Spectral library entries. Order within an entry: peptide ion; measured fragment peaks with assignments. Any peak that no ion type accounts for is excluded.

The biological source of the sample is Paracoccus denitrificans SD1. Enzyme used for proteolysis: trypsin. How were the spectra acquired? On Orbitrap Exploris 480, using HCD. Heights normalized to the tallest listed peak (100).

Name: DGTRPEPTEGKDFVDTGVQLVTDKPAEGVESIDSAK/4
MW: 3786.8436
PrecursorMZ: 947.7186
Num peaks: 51
305.182 18 y3
345.177 11 TDK internal
420.210 6 y4
430.203 15 b4
584.786 8 b11^2
601.796 18 y12^2
620.323 9 y6
633.290 6 b12-H2O^2
633.791 7 b12-NH3^2
642.297 41 b12^2
656.298 28 b6
665.845 18 y13^2
715.830 18 b13^2
749.365 10 y7
765.366 20 b14^2
773.883 11 y15^2
822.879 17 b15^2
823.386 20 b15^2 M+1
854.396 13 b8
873.403 6 b16^2
879.956 9 y17^2
901.918 11 b17^2
905.456 17 y9
918.968 11 y35^4
919.212 29 y35^4 M+1
919.461 50 y35^4 M+2
943.215 11 p-H2O^4
943.465 31 p-NH3^4
943.717 39 p-NH3^4 M+1
951.445 15 b18^2
983.441 36 b9
993.519 7 y19^2
1015.478 21 b19^2
1022.037 14 y20^2
1034.502 9 y10
1040.466 21 b10
1072.020 20 b20^2
1105.540 7 y11
1121.555 17 b21^2
1130.071 38 y22^2
1168.552 8 b11
1172.078 6 b22^2
1179.610 19 y23^2
1202.590 100 y12
1229.600 23 b23^2
1253.149 17 y24^2
1293.643 6 b24^2
1310.661 21 y25^2
1330.683 9 y13
1546.766 15 y15
1645.804 8 y16
ID confidence: confident, 99%

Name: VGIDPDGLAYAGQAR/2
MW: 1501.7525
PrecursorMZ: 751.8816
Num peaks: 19
129.103 11 a2
136.076 11 imm. Y
157.098 15 b2
175.119 33 y1
270.109 8 PDG internal
270.182 10 b3
286.139 25 GID internal
385.209 34 b4
431.235 13 y4
502.274 23 y5
559.783 41 y11^2
617.299 11 y12^2
665.336 40 y6
736.373 58 y7
849.458 10 y8
906.480 31 y9
1021.509 11 y10
1118.559 100 y11
1233.585 25 y12
ID confidence: confident, 99%